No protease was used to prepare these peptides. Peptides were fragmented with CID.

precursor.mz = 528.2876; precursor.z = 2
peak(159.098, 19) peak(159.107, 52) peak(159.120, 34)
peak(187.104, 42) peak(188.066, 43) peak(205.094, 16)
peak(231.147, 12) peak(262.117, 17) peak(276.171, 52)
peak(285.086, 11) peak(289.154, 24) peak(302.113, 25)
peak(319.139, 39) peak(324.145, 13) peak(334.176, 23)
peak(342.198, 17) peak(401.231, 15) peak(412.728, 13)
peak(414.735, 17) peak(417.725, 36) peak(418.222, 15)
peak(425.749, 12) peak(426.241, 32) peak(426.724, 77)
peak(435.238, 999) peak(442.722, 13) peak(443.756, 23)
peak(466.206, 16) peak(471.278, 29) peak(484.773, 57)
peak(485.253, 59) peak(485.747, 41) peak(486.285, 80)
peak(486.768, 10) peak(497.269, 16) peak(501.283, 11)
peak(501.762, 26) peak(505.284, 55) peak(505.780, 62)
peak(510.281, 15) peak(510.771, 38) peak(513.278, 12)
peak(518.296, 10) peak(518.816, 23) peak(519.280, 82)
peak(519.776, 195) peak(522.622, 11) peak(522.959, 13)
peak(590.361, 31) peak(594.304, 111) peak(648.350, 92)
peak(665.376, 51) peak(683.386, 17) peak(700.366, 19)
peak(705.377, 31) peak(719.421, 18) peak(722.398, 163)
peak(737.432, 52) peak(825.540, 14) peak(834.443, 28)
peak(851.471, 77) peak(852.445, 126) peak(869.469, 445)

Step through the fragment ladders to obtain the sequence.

The 2+ precursor at m/z 528.2876 corresponds to a neutral mass of 1054.561 Da.

Stepping through the y ions from the C-terminus, beginning from water plus a proton (19.018):
y1 205.094: +186.076 = W
y2 319.139: +114.045 = N
y3 466.206: +147.067 = F
y4 594.304: +128.098 = K
y5 722.398: +128.094 = K
y6 869.469: +147.071 = F
MH+ minus the last y ion: 186.10 = a gap that could be W, or S + V

The b-ion series, read from the N-terminus, with a start of 1.007 (one proton):
b(n) 334.176: +333.169 = a stretch of undetermined residues
b(n) 590.361: +256.185 = maybe K + K
b(n) 737.432: +147.071 = F
b(n) 851.471: +114.039 = N
Gap between the last b ion and the whole peptide (MH+, less water): 186.09 = W

These singly charged ions give only part of the sequence: [186.10]FKKFNW.

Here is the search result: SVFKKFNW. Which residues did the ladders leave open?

186.10 = SV (calculated 186.100)
Peptide mass: 1054.560 Da (calculated).

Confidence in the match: 99%
Fragment annotation:
m/z 205.09: y1
m/z 319.14: y2
m/z 466.21: y3
m/z 594.30: y4
m/z 722.40: y5
m/z 869.47: y6
m/z 435.24: y6++
m/z 484.77: y7++
m/z 334.18: b3
m/z 590.36: b5
m/z 737.43: b6
m/z 851.47: b7
m/z 426.24: b7++
m/z 302.11: y2-NH3
m/z 705.38: y5-NH3
m/z 852.45: y6-NH3
m/z 426.72: y6-NH3++
m/z 719.42: b6-H2O
m/z 834.44: b7-NH3
m/z 417.73: b7-NH3++
m/z 519.28: precursor-H2O++
m/z 519.78: precursor-NH3++
m/z 262.12: FN internal
m/z 276.17: FK internal